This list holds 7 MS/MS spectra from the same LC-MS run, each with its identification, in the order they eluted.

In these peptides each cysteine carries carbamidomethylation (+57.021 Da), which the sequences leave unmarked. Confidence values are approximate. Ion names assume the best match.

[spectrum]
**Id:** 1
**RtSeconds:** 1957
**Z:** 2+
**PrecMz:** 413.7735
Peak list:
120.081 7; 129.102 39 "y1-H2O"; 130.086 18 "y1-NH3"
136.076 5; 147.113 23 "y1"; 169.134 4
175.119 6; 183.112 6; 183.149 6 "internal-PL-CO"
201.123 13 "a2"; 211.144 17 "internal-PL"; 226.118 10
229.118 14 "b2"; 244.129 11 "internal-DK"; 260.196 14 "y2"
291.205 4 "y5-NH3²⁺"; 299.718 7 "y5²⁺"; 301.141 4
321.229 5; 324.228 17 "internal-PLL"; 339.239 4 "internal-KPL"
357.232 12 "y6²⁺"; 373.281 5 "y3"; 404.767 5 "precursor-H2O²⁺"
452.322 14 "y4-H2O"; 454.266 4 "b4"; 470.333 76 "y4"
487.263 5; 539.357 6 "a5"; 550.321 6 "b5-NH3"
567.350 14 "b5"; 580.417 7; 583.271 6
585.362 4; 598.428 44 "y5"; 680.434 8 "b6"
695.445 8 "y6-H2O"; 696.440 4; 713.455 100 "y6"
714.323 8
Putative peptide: IDKPLLK
Probability correct: 99%

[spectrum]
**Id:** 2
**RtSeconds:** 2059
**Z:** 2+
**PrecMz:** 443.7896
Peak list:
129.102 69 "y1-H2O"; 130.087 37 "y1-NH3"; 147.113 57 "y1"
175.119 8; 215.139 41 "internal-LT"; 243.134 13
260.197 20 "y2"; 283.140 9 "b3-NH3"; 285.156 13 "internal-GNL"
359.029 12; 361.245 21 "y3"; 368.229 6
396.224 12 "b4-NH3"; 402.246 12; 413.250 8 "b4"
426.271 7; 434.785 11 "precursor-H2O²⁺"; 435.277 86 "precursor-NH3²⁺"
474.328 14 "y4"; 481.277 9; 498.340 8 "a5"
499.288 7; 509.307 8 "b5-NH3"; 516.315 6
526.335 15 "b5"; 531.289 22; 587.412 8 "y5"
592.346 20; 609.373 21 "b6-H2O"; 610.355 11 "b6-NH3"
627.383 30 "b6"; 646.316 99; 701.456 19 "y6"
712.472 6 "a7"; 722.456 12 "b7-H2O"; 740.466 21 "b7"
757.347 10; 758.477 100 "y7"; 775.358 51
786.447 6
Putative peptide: KGNLLTIK
Probability correct: 99%

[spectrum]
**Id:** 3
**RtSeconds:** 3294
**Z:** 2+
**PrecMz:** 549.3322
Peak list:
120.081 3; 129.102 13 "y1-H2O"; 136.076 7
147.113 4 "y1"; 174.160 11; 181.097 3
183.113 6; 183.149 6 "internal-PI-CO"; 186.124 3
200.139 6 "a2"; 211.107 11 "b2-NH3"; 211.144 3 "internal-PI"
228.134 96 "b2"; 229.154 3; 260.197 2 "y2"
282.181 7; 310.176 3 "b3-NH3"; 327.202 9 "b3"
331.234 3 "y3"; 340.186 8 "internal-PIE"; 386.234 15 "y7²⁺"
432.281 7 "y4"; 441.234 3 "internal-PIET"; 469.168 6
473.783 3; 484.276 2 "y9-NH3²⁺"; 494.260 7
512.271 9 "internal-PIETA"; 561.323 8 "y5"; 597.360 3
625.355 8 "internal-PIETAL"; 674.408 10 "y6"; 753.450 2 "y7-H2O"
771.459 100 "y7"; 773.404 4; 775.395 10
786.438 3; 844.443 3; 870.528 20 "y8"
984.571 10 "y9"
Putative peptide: INVPIETALK
Probability correct: 99%

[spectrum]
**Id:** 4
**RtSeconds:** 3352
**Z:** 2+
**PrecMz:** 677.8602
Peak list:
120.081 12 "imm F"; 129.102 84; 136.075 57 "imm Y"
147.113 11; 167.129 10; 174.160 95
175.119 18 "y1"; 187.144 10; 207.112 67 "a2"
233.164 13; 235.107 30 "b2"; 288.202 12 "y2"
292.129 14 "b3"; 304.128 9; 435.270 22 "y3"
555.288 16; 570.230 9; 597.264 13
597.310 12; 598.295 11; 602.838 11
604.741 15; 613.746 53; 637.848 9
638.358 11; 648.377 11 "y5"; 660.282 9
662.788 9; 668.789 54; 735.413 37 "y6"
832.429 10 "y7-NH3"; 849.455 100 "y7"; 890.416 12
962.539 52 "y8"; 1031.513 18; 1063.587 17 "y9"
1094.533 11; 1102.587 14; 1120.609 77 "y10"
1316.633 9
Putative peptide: AYGTLNSNVFLR
Probability correct: 99%

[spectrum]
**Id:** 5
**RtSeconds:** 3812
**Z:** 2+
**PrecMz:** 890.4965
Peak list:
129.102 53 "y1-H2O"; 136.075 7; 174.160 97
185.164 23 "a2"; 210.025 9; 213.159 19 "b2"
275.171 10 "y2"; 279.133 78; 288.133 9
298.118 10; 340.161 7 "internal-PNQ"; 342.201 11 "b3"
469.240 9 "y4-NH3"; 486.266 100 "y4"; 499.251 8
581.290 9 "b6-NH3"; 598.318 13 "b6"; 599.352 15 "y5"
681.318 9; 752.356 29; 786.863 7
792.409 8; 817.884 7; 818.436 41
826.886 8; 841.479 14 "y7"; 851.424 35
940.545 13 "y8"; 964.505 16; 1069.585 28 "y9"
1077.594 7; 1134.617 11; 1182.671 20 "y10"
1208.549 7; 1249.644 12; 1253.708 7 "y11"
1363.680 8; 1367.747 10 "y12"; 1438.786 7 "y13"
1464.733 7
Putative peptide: LVEANAIEVEIIPNQK
Probability correct: 99%

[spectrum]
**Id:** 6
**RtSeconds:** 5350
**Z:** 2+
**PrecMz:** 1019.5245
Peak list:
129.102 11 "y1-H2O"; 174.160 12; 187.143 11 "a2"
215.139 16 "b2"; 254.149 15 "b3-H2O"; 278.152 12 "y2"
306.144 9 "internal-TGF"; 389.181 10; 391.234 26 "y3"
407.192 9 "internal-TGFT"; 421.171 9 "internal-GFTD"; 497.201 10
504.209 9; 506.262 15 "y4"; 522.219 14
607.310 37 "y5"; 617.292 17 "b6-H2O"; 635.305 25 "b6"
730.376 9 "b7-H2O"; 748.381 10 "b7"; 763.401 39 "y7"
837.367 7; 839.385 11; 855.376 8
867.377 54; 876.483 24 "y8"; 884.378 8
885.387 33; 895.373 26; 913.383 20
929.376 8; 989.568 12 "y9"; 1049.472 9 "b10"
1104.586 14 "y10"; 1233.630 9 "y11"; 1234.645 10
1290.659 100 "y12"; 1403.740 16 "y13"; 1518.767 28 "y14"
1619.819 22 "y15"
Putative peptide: ITGFTDIGEDILGVTDIMK
Probability correct: 99%

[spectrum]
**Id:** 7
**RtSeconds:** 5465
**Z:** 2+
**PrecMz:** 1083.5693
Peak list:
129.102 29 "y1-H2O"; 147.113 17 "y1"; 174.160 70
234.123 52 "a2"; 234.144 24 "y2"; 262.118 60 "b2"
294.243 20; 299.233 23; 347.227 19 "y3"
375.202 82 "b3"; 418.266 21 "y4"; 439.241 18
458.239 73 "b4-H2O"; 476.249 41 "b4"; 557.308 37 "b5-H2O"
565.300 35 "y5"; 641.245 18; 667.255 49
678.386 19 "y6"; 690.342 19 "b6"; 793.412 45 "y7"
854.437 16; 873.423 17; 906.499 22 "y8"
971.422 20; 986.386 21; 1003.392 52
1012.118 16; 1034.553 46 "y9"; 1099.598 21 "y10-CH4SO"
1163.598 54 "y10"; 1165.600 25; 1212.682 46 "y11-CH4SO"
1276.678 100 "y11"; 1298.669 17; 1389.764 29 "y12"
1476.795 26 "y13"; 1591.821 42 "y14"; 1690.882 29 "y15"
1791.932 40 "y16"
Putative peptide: NFLTVDSILEQIDIM[+15.9949]ALSK
Probability correct: 99%

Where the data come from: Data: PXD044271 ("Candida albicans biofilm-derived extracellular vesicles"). The sample was prepared from Candida albicans. Biofilm EVs (20 µg protein) lysed in SDS with sonication, TCA precipitated, SP3 bead cleanup, DTT/IAA, Trypsin/Lys-C digestion; nanoLC (PepMap C18) coupled to Q Exactive, data-dependent MS/MS, Mascot search against Swiss-Prot Fungi. Proteolysis was carried out with trypsin. Spectra were acquired on Q Exactive HF.